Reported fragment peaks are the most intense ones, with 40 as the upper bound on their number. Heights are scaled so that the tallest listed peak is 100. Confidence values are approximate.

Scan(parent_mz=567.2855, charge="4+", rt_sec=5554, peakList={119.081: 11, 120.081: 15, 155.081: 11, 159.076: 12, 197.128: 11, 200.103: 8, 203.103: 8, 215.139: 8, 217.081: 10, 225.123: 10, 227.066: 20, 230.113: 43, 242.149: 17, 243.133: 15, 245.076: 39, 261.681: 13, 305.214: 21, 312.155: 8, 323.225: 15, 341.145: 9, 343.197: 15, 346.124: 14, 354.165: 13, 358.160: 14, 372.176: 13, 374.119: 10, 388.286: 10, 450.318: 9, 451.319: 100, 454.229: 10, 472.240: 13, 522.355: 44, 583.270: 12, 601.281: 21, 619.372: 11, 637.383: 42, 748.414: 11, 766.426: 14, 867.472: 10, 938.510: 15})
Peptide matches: {"TQLEELEDELQATEDAK[TMTpro]": "99%"}
Mods: a TMTpro tag on K17
Formula: C89[13C]7H157N21[15N]2O39
Matched intensity: 83%
Bond coverage: 10 of 16
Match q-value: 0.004
Marked peaks:
451.319	y_1
522.355	y_2
230.113	b_2
637.383	y_3
245.076	int. ED
305.214	intact tag
601.281	b_5
227.066	int. ED-H2O
242.149	int. QL
938.510	y_6
243.133	int. LE
343.197	b_3
766.426	y_4
346.124	int. TED
358.160	int. LED
354.165	int. LEE-H2O
261.681	y_2^2
472.240	b_4
372.176	int. LEE
583.270	b_5-H2O
619.372	y_3-H2O
748.414	y_4-H2O
867.472	y_5
225.123	int. LE-H2O
454.229	b_4-H2O
374.119	int. EDE
217.081	int. ED-CO
200.103	int. QA
215.139	int. LE-CO

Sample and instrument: The material is from Homo sapiens. Proteins were cut into peptides with trypsin. Spectra were acquired by HCD fragmentation; the instrument was Orbitrap Exploris 480.